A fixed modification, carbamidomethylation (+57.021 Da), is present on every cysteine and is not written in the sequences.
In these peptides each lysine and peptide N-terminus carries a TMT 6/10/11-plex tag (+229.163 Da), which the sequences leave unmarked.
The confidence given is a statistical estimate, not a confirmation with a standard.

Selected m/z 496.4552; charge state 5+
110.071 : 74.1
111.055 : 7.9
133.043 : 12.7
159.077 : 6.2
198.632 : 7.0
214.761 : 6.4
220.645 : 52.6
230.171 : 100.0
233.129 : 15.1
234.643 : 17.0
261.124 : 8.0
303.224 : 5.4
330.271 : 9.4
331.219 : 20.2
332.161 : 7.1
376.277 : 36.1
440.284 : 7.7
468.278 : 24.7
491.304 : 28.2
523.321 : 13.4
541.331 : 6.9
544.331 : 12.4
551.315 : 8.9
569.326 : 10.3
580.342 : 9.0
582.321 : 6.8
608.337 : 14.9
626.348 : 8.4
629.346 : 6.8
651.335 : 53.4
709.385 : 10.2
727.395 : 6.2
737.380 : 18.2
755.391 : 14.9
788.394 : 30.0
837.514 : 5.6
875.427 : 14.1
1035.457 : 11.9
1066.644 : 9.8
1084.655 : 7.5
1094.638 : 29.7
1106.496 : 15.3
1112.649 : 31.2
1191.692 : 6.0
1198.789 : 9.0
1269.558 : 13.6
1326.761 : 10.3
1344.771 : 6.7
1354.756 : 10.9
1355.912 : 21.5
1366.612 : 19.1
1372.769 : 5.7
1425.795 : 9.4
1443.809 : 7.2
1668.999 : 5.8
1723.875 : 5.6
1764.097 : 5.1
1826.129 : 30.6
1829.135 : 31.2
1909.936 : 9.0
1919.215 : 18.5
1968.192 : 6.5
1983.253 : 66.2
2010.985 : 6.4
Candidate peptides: {"THTGEKPYACSHCDK": "99%"}
Modifications: only the fixed ones
Mass error: -0.2 ppm
Bond coverage: 14 of 14
Source protein: Transcriptional repressor CTCF (CTCF, P49711)
Species: Homo sapiens
Precursor neutral mass: 2477.240 Da
Residues whose order the peaks leave open: none
Peak assignments: y_1 (376.277); y_2 (491.304); y_3 (651.335); y_4 (788.394); y_5 (875.427); y_6 (1035.457); y_7 (1106.496); y_8 (1269.558); y_9 (1366.612); y_10 (1723.875); y_12 (1909.936); y_13 (2010.985); b_1 (331.219); b_2 (468.278); b_2^2 (234.643); b_3 (569.326); b_4 (626.348); b_5 (755.391); b_6 (1112.649); b_8 (1372.769); b_9 (1443.809); b_3-H2O (551.315); b_4-H2O (608.337); b_5-H2O (737.380); b_6-H2O (1094.638); b_7-H2O (1191.692); b_8-H2O (1354.756); b_9-H2O (1425.795); a_1 (303.224); a_2 (440.284); a_3 (541.331); a_5 (727.395); a_6 (1084.655); a_8 (1344.771); TG internal (159.077); PY-CO internal (233.129); PY internal (261.124); PYA internal (332.161); GEK internal (544.331); imm H (110.071); imm C(cam) (133.043); intact tag (230.171)

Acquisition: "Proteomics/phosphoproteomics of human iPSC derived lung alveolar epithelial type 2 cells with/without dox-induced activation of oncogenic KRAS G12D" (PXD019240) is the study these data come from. Source organism: Homo sapiens. Sample conditions: strain: iPSC line with NKX2-1 GFP and SFTPC tdTomato reporters; material: iPSC-derived alveolar epithelial type 2 cells; genotype: doxycycline-inducible KRAS G12D in AAVS1; extract: whole proteome; tmt mix: doxycycline vs vehicle. The protein sample was treated with trypsin for digestion. Instrument of acquisition: Q Exactive HF-X. Note that fragments of known charge are reported as if singly charged.